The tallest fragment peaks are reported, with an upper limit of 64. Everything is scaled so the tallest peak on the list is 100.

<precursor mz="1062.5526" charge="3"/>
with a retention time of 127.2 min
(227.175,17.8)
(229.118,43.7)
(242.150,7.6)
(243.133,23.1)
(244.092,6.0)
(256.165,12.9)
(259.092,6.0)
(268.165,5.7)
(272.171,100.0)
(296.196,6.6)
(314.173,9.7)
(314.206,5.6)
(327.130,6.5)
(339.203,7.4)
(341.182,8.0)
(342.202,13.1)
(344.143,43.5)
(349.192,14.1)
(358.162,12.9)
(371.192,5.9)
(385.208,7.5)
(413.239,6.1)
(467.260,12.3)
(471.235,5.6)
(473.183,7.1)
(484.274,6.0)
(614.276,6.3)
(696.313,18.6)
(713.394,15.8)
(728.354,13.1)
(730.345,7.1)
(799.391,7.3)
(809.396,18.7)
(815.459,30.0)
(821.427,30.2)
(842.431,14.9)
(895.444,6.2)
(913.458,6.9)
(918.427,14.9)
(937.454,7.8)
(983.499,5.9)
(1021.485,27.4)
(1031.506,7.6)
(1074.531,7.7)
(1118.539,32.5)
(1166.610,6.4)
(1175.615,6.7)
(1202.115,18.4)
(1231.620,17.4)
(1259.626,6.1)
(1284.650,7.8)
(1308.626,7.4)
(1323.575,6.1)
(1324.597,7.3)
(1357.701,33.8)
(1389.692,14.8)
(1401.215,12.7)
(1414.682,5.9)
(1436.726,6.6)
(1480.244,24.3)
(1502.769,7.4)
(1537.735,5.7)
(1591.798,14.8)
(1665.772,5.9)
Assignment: LLSASPVDAAIRVWDVSTETC(+57.02)VPLPWFR (90%)
Modified residues: carbamidomethylation on C21
Calculated monoisotopic mass: 3184.6379 Da
Protein match: Aladin (AAAS, Q9NRG9)
Measured neutral mass: 3184.636 Da
Ion assignments: 1357.701 = y23++; 815.459 = y6; 1480.244 = y26++; 1202.115 = y20++; 227.175 = b2; 1591.798 = y13; 256.165 = AAI internal; 1401.215 = y24++; 1074.531 = y17++; 1175.615 = y9; 1436.726 = y25++; 296.196 = b3-H2O; 1166.610 = y19++; 1259.626 = y21++; 371.192 = DAAI internal; 314.206 = b3

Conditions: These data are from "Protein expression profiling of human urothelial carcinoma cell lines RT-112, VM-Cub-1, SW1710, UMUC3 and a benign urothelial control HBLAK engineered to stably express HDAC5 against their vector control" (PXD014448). The sample originates from Homo sapiens. The study examines how stable lentiviral overexpression of HDAC5 changes the proteome of four urothelial carcinoma cell lines (RT112, VM-Cub-1, SW1710, UM-UC-3), each compared with its vector-only control. A benign immortalized urothelial cell line (HBLAK) with vector only was included as a non-cancerous reference. Digestion of the proteins employed trypsin. Acquired on Q Exactive with HCD.